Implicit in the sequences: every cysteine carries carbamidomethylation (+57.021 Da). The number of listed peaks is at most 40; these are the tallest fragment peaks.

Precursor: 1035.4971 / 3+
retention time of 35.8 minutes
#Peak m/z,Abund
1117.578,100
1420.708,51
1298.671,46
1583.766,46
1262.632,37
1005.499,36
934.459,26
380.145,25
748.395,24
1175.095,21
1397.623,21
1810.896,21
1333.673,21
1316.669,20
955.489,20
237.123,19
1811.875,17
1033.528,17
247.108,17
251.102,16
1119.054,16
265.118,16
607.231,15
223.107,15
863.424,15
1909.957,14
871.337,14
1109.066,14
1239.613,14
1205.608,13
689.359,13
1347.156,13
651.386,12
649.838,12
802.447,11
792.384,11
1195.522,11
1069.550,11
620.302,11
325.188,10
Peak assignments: y6 = 620.302 | y7 = 748.395 | y8 = 863.424 | y9 = 934.459 | y10 = 1005.499 | y12 = 1205.608 | y13 = 1262.632 | y14 = 1333.673 | y15 = 1420.708 | y16 = 1583.766 | y16^2 = 792.384 | y18 = 1810.896 | y19 = 1909.957 | y19^2 = 955.489 | y21^2 = 1033.528 | y23^2 = 1117.578 | y24^2 = 1175.095 | y25^2 = 1239.613 | y28^2 = 1347.156 | b2 = 265.118 | b8 = 871.337 | b12 = 1195.522 | y23-NH3^2 = 1109.066 | b2-H2O = 247.108 | a2 = 237.123 | YS-CO internal = 223.107 | YS internal = 251.102 | PAGV internal = 325.188
Candidate peptides:
1. YTFGGTEDPAGVVNIYSAGSLAADKNNSSAK (near certain, 99%)
Share of listed intensity explained: 74%; Backbone bonds with an ion: 18 of 30; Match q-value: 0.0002; Neutral mass: 3103.469 Da; Stretches of unproven order: Y1-T2, G4-T6, P9-A10, G11-V12, N14-I15, S20-L21, N26-K31

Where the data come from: Sample source (organism): Pocillopora acuta. Sample conditions: material: whole larvae (pool of 10); time: stage 4 settler. The enzyme used for digestion was trypsin. MS/MS on Q Exactive HF, fragmentation by HCD.